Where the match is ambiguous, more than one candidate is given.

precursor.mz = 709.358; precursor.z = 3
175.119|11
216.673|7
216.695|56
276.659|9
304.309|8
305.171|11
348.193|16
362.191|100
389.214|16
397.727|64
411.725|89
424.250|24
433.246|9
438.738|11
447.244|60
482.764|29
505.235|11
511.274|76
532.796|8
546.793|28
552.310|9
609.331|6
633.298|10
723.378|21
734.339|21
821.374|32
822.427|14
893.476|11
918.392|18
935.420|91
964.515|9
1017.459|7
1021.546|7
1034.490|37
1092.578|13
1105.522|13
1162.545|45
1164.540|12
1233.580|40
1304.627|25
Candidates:
#1 [TMT6plex]-GHQGNVAAGAVNSTQSNER | 99%
PTMs: a TMT 6/10/11-plex tag on the N-terminus | Formula: C82[13C]4H141N30[15N]O32 | Calculated mass: 2125.0463 Da | Share of listed intensity explained: 81% | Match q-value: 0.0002 | Observed mass: 2125.052 Da | Order not fixed by the main ion series: G1-H2, S16-E18
Peak identities: y1 175.119 | y4 505.235 | y5 633.298 | y6 734.339 | y7 821.374 | y8 935.420 | y9 1034.490 | y10 1105.522 | y11 1162.545 | y12 1233.580 | y13 1304.627 | b2 424.250 | b3 552.310 | b3++ 276.659 | b4 609.331 | b4++ 305.171 | b5 723.378 | b5++ 362.191 | b6++ 411.725 | b7 893.476 | b7++ 447.244 | b8 964.515 | b8++ 482.764 | b9 1021.546 | b9++ 511.274 | b10 1092.578 | b10++ 546.793 | y8-NH3 918.392 | y9-NH3 1017.459 | b7-NH3++ 438.738

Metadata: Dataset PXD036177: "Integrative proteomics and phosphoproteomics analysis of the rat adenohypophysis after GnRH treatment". The sample was prepared from Rattus norvegicus. Experimental condition: material: adenohypophysis; multiplexed conditions: negative control and GnRH (gonadorelin) treated. For digestion, trypsin was used. Spectra from Q Exactive HF, fragmentation method HCD.